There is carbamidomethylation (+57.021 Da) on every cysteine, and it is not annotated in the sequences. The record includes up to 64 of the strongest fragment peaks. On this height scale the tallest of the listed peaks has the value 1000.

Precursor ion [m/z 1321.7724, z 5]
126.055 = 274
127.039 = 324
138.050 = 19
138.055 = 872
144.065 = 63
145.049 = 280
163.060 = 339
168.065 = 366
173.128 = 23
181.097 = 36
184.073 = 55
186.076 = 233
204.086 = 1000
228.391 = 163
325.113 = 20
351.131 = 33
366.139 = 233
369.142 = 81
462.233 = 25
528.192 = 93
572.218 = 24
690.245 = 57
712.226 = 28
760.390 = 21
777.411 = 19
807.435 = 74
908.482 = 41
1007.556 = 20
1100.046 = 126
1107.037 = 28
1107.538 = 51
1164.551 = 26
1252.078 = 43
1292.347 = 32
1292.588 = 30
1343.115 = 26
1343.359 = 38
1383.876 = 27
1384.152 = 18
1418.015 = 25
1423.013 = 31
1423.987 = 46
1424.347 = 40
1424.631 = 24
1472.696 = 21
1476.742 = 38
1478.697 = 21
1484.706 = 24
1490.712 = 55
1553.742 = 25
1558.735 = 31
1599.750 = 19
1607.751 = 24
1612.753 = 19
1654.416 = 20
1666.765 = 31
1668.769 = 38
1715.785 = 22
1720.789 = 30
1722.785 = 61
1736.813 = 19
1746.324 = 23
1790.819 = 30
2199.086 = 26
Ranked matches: no peptide assigned
Observed mass: 6603.826 Da

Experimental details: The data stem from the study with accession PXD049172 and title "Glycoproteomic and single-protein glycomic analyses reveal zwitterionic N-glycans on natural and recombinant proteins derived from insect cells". The study's record names Spodoptera frugiperda and Trichoplusia ni. Recorded for this sample: strain: Sf9; material: whole cell lysate; medium: IPL-41 medium without additives; time: 4 days; extract: tryptic glycopeptides, IP-HILIC enriched; fraction: IP-HILIC fraction 35. The digest was prepared with trypsin. Which instrument? Orbitrap Exploris 480.